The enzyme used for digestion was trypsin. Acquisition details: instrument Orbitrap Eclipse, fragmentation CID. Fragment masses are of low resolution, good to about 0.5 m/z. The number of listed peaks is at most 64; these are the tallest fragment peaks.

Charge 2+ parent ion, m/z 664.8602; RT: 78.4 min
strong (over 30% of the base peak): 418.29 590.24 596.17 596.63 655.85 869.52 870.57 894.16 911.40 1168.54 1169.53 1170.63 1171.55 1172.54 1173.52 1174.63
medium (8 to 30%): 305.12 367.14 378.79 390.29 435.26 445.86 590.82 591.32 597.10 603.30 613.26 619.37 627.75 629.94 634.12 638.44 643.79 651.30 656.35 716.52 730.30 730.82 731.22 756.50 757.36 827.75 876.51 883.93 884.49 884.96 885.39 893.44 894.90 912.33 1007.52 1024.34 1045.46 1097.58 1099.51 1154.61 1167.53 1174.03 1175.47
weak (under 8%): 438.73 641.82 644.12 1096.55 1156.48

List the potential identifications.
1) (tmtpro)-IGQLC(cam)MFR, 99%

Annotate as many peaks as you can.
305.12 y2-NH3, 390.29 a1, 418.29 b1, 435.26 y3-H2O, 603.30 b3, 613.26 y4, 655.85 precursor-H2O++, 716.52 b4, 876.51 b5, 911.40 y7, 912.33 y7 iso1, 1007.52 b6, 1154.61 b7

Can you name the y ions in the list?
y4 and y7.

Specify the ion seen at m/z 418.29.
mz=418.29; ion=b1; description=the first residue (I), charge 1+

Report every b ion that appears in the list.
b1, b3, b4, b5, b6 and b7.